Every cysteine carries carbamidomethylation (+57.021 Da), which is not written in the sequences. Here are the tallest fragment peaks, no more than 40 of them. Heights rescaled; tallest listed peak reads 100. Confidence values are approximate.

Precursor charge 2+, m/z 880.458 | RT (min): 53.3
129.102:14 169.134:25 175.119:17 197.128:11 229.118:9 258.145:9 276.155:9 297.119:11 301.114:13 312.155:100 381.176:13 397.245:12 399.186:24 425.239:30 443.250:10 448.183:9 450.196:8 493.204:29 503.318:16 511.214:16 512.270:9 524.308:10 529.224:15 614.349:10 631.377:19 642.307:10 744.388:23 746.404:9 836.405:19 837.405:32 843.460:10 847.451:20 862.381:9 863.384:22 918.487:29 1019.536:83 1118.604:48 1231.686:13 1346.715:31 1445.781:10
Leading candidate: (+43.01)-SSPVDLVTATDQKVEK
Assignment confidence: 99%
Other contenders: none close
Mods: carbamylation on the N-terminus
Formula: C74H126N20O29
Share of listed intensity explained: 71%
Bond coverage: 11 of 15
Organism: Homo sapiens
Observed mass: 1758.901 Da
Peaks accounted for: y2+ = 276.155, y4+ = 503.318, y5+ = 631.377, y6+ = 746.404, y7+ = 847.451, y8+ = 918.487, y9+ = 1019.536, y10+ = 1118.604, y11+ = 1231.686, y12+ = 1346.715, y13+ = 1445.781, b5+ = 529.224, b6+ = 642.307, y1-H2O+ = 129.102, y2-H2O+ = 258.145, y5-NH3+ = 614.349, b3-H2O+ = 297.119, b5-H2O+ = 511.214, internal-PV-CO = 169.134, internal-PV = 197.128, internal-DL = 229.118, internal-PVD = 312.155, internal-SPVD = 399.186, internal-PVDL = 425.239, internal-PVDLV = 524.308

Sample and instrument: Source organism: Homo sapiens. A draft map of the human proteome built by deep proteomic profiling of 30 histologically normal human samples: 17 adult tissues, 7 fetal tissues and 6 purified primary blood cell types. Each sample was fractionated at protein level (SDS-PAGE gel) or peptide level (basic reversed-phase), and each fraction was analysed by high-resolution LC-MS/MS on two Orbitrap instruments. Sample conditions: clinical group: histologically normal; time: fetal; material: ovary; extract: basic reversed-phase peptide fractionation; method: basic reversed-phase fractionation, LTQ Orbitrap Elite; fraction: 06. The proteins underwent trypsin digestion. Fragment ions were generated by HCD.